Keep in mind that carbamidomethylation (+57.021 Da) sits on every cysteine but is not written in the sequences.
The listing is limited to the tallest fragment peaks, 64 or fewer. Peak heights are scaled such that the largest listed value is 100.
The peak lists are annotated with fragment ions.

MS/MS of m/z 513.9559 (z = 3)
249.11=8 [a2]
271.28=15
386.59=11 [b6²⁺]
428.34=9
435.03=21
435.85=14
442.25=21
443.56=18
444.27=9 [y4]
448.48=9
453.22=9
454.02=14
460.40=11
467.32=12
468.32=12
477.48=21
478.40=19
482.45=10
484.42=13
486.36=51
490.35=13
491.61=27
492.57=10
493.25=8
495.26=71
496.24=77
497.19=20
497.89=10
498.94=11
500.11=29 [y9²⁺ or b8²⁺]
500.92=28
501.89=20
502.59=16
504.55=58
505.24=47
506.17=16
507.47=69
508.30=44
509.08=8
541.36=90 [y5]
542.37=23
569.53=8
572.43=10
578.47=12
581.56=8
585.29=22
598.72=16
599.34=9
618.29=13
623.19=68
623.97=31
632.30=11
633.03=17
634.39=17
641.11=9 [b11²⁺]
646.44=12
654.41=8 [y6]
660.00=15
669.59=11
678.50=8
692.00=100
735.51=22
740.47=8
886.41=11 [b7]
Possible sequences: {"YLQHETNIPALLK": "99%"}
PTMs: none | Chemical formula: C71H114N18O20 | Precursor mass error: +0.1 ppm | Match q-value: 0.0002 | Protein match: Aminopeptidase (ERAP2, F6RHC5) | Precursor neutral mass: 1538.846 Da | Residues whose order the peaks leave open: Y1-T6, A10-L11, L12-K13

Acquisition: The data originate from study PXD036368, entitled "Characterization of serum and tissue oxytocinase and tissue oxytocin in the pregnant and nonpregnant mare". Species of origin: Equus caballus. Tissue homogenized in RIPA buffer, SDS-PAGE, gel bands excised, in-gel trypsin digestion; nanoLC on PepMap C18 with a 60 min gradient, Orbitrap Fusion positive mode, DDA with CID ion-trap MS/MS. The sample was digested using trypsin. Spectra were acquired on Orbitrap Fusion. Fragment masses are of low resolution, good to about 0.5 m/z.